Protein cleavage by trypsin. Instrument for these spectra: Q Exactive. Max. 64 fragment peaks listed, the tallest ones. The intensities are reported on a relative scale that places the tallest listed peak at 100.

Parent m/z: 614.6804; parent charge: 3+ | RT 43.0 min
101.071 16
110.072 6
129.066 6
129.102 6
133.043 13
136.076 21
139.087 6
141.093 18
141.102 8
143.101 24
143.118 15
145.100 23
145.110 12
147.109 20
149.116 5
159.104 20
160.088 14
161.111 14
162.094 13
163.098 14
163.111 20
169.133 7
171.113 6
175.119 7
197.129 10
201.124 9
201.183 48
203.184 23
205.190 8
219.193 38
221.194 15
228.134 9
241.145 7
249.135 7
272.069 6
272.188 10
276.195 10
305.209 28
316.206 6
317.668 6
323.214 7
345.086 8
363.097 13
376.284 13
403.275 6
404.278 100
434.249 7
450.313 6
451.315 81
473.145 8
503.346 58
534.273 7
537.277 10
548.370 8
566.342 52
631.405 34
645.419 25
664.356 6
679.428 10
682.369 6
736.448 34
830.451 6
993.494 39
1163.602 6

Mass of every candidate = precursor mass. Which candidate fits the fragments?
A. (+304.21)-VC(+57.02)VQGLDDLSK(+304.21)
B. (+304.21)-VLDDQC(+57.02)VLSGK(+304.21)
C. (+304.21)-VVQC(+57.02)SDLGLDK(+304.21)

C
A count of matched b and y ions gives 2 for A, 2 for B and 9 for C.

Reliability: secure, 99%
Fragment ions:
* 404.278 = b1
* 451.315 = y1
* 503.346 = b2
* 566.342 = y2
* 993.494 = b6
* 631.405 = b3
* 736.448 = y4
* 305.209 = tag ion
* 101.071 = immonium Q
* 133.043 = immonium C(cam)
* 376.284 = a1
* 363.097 = internal C(+57.02)SD
* 679.428 = y3
* 345.086 = internal C(+57.02)SD-H2O
* 1163.602 = b8